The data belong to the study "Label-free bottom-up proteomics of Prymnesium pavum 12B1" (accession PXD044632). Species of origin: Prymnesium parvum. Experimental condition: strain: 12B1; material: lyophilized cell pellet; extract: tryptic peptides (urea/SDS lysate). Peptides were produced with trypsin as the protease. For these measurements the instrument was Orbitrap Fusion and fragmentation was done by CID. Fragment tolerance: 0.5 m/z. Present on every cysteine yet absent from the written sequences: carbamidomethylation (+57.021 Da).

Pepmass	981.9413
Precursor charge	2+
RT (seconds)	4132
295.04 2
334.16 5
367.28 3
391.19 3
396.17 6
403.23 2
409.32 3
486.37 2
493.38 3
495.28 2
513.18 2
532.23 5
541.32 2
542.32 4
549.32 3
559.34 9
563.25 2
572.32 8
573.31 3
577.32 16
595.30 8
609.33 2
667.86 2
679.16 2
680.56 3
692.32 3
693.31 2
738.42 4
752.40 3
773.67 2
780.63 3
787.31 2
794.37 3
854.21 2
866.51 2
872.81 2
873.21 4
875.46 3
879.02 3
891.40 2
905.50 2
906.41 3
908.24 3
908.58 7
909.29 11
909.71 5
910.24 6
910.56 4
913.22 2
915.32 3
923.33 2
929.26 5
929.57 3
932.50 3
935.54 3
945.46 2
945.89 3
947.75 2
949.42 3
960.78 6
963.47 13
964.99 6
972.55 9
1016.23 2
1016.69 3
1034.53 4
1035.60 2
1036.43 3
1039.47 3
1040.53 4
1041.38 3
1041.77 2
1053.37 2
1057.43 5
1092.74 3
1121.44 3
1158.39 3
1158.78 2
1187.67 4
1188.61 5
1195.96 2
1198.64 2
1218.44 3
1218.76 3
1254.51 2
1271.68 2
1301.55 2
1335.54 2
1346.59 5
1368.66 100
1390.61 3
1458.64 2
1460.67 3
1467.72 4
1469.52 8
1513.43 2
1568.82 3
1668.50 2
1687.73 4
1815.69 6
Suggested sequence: GSSYTVPLTQSQCYDTR - secure
Modified residues: only the fixed ones
Elemental formula: C82H127N23O31S
Explained intensity: 37%
Source protein: Uncharacterized protein (AB1Y20_023197, A0AB34JER7)
Organism: Prymnesium parvum
Order taken from the database: G1-Y4, S11-Y14, T16-R17
Interpreted peaks: 391.19 y3, 577.32 b6-H2O, 595.30 b6, 692.32 b7, 787.31 b8-H2O, 906.41 b9, 972.55 precursor-H2O(2+), 1034.53 b10, 1035.60 b10 13C, 1039.47 y8-H2O, 1057.43 y8, 1158.39 y9, 1254.51 y10-NH3, 1368.66 y11, 1467.72 y12, 1568.82 y13, 1687.73 b15